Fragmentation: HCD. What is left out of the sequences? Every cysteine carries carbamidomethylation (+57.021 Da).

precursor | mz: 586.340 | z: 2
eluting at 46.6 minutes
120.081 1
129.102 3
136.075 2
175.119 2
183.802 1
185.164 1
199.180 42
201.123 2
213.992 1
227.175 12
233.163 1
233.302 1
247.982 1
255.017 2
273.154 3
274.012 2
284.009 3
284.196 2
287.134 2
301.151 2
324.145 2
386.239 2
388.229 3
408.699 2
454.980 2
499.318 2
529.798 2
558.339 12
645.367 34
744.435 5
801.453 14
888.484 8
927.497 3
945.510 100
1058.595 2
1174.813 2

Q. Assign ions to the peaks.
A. 175.119 = y1 +R, 388.229 = y4 +AAA, 558.339 = y6 +GL, 645.367 = y7 +S, 744.435 = y8 +V, 801.453 = y9 +G, 888.484 = y10 +S, 945.510 = y11 +G, 1058.595 = y12 +I, 529.798 = y12++, 227.175 = b2 +II, 284.196 = b3 +G, 927.497 = y11-H2O, 199.180 = a2, 301.151 = int(GSGV)

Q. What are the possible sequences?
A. IIGSGVSGLAAAR
Probability: 0.99

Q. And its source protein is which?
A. Lysine-specific histone demethylase 1A (KDM1A, O60341), residues 283 to 295.

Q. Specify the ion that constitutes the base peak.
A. m/z 945.510 is labelled y11, which refers to the last 11 residues (GSGVSGLAAAR), charge 1+.

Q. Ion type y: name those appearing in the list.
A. y1, y4, y6, y7, y8, y9, y10, y11 and y12.